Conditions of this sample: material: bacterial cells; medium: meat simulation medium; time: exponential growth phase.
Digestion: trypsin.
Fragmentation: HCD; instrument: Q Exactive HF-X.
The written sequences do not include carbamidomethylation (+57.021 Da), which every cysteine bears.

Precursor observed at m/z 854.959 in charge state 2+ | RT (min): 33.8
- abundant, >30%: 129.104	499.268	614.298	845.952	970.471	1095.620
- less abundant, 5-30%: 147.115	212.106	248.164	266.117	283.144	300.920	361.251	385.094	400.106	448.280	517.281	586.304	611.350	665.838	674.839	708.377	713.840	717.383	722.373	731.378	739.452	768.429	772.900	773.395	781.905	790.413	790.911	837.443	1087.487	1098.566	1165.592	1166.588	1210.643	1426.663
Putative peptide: VRQDN(deam)GALDKYSITK 0.99
Bonds covered: 8 of 14
Protein match: DNA-directed RNA polymerase subunit beta (rpoB, A0AAW8RC42)
Protein positions: 699-713
Species: Carnobacterium divergens
Residues whose order the peaks leave open: V1-D4, G6-D9
Peak identities:
147.12  y1
248.16  y2
361.25  y3
448.28  y4
611.35  y5
739.45  y6
1095.62  y10
1210.64  y11
499.27  b4
614.30  b5
970.47  b9
1098.57  b10
674.84  b12++
731.38  b13++
781.91  b14++
129.10  y1-H2O
837.44  y7-NH3
665.84  b12-H2O++
722.37  b13-H2O++
772.90  b14-H2O++
773.40  b14-NH3++
586.30  a5
845.95  precursor-H2O++